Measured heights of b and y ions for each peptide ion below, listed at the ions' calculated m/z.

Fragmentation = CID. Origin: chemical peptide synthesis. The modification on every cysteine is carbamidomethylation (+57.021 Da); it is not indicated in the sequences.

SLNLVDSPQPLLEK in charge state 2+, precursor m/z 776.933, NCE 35
276.155 7 y2
315.166 9 b3
389.239 9 y3
428.250 17 b4
527.319 21 b5
599.376 37 y5
642.346 10 b6
676.875 10 y12++
727.435 2 y6
729.378 13 b7
824.488 36 y7
826.430 1 b8
911.520 33 y8
954.489 19 b9
1026.547 100 y9
1125.615 38 y10
1164.626 9 b11
1238.699 5 y11
1277.710 17 b12
1352.742 1 y12
1406.753 7 b13

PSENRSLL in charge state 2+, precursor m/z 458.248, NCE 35
132.102 1 y1
185.092 14 b2
245.186 4 y2
292.643 18 b5++
314.135 8 b3
336.159 15 b6++
366.206 1 y6++
392.701 100 b7++
409.722 2 y7++
428.178 2 b4
488.319 5 y4
584.279 12 b5
602.362 27 y5
671.311 11 b6
731.405 54 y6
784.395 21 b7
818.437 66 y7

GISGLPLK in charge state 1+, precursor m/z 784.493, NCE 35
260.197 3 y2
315.166 4 b4
357.250 100 y3
428.250 7 b5
470.334 4 y4
525.303 7 b6
527.355 9 y5
614.387 19 y6
638.387 11 b7